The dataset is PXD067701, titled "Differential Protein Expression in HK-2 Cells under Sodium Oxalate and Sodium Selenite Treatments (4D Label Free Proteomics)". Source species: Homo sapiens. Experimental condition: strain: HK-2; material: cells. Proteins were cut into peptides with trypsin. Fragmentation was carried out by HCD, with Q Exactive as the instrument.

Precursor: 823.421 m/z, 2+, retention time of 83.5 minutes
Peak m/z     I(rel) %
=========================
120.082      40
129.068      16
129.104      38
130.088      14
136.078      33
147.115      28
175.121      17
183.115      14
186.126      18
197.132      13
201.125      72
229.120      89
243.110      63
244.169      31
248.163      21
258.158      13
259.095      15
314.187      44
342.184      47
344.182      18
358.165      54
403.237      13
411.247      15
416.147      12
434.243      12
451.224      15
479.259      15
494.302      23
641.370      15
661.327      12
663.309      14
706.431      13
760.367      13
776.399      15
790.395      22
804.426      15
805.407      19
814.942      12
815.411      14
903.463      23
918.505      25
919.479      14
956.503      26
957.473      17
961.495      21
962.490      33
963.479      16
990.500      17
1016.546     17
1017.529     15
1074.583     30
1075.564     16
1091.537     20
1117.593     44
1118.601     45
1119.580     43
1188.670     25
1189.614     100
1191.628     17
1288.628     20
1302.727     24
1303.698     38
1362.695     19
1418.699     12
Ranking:
1. DGDQLTLADC(cam)SLLPK - 80%
Observed mass: 1644.827 Da
Assignments:
y_1-H2O+: 129.104
y_1-NH3+: 130.088
y_1+: 147.115
y_2+: 244.169
b_4+: 416.147
y_7-NH3+: 815.411
y_8+: 903.463
y_9+: 1016.546
y_10+: 1117.593
y_10+ iso1: 1118.601